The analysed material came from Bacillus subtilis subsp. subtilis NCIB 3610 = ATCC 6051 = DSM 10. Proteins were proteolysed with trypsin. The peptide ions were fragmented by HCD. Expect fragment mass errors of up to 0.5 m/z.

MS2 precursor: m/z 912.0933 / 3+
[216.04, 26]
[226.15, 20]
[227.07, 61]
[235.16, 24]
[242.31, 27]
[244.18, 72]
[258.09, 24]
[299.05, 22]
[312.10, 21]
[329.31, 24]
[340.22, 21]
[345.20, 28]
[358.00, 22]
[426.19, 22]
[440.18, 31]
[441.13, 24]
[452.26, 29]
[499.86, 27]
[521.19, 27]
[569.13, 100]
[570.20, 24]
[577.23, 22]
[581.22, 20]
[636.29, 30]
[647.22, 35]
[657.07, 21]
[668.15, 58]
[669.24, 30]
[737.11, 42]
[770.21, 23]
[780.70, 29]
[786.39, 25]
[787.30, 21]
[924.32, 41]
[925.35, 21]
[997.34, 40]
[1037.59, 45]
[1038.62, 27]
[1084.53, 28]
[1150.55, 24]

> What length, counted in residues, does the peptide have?
It contains 23 residues.

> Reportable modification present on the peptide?
Yes. Modification list: cyclisation to pyroglutamate on the N-terminus and oxidation on M15.

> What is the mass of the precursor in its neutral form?
The calculation (m/z − 1.00728) × 3 returns 2733.258 Da.

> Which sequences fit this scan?
  (pyro)-QLSQEVIPEYAADYM(ox)FITDYNPK 99%

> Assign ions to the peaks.
mz,ion
226.15,y2-H2O
227.07,y2-NH3
244.18,y2
312.10,b3
340.22,y3-H2O
358.00,y3
440.18,b4
521.19,y4
569.13,b5
570.20,b5 isotope
636.29,y5
657.07,b12^2
668.15,b6
669.24,b6 isotope
737.11,y6
997.34,y8

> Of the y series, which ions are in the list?
y2, y3, y4, y5, y6 and y8.

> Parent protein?
Iron(3+)-hydroxamate-binding protein YxeB (yxeB, P54941), residues 237 to 259.

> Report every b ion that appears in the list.
b3, b4, b5, b6 and b12.

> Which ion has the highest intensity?
The annotation at m/z 569.13 is b5, which stands for the first 5 residues (QLSQE), charge 1+.